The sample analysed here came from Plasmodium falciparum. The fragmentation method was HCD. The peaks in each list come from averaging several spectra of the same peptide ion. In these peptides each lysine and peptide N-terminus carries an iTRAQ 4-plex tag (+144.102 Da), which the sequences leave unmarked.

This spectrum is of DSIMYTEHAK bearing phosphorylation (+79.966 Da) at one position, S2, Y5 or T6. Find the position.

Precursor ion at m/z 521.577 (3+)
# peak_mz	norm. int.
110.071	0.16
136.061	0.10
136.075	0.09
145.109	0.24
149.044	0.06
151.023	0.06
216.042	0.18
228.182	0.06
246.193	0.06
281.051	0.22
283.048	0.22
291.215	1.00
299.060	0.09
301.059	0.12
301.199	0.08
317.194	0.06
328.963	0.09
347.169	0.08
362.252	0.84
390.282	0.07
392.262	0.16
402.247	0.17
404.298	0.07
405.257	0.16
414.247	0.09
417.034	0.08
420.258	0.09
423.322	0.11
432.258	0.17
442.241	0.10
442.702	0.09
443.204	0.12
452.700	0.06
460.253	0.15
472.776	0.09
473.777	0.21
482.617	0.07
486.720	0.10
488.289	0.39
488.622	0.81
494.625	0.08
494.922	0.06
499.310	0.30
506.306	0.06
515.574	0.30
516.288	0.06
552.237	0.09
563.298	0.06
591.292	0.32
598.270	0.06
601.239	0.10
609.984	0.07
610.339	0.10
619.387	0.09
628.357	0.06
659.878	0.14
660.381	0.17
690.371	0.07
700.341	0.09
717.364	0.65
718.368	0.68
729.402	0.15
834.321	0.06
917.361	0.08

With the modification on Y5 there is a fit to y5 at 729.402 and b5 at 834.321; with it on T6 there is not. A fit to b3 at 460.253, y6^2+ at 486.720 and b4 at 591.292 is obtained with Y5 and not with S2. The location is Y5: DSIMY(+79.97)TEHAK.

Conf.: secure
Peaks accounted for:
y1: 291.215
y2: 362.252
y3: 499.310
y4: 628.357
y5: 729.402
y6^2+: 486.720
y7^2+: 552.237
b2: 347.169
b3: 460.253
b4: 591.292
b5: 834.321
b8^2+: 601.239
y4-H2O: 610.339
b3-H2O: 442.241
b6-H2O: 917.361
a3: 432.258
a4: 563.298
parent-H2O^3+: 515.574
immonium H: 110.071
immonium Y: 136.075
immonium Y(ph): 216.042
intact tag: 145.109